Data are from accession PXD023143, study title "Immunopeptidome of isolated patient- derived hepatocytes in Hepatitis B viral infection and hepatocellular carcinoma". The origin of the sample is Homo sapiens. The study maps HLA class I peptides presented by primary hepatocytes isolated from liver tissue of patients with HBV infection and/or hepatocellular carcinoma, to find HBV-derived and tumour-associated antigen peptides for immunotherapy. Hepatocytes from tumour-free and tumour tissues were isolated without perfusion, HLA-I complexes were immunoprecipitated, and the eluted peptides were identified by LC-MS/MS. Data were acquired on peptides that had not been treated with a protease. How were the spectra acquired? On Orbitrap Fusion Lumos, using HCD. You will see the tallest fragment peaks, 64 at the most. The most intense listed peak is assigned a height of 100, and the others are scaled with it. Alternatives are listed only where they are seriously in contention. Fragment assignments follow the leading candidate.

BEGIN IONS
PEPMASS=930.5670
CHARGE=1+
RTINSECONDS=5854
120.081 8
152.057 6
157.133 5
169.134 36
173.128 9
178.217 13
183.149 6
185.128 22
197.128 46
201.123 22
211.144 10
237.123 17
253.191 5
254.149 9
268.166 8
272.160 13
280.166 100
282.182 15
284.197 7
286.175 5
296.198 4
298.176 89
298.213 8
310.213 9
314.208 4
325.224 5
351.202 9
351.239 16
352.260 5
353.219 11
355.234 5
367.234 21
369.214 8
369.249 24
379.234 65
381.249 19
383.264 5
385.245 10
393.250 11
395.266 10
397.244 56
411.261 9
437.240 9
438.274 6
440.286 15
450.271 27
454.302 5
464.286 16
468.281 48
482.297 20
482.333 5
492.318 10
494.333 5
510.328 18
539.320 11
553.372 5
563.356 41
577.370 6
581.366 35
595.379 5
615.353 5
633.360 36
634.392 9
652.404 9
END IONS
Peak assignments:
m/z 237.12: y2 +AF
m/z 437.24: y4 +TV
m/z 633.36: y6 +PV
m/z 185.13: b2 +IA
m/z 298.21: b3 +I
m/z 395.27: b4 +P
m/z 494.33: b5 +V
m/z 595.38: b6 +T
m/z 615.35: y6-H2O
m/z 577.37: b6-H2O
m/z 157.13: a2
m/z 120.08: immonium F
What it could be: {"IAIPVTVAF": "90%"}
Formula: C46H75N9O11
Share of listed intensity explained: 12%
Bonds covered: 6 of 8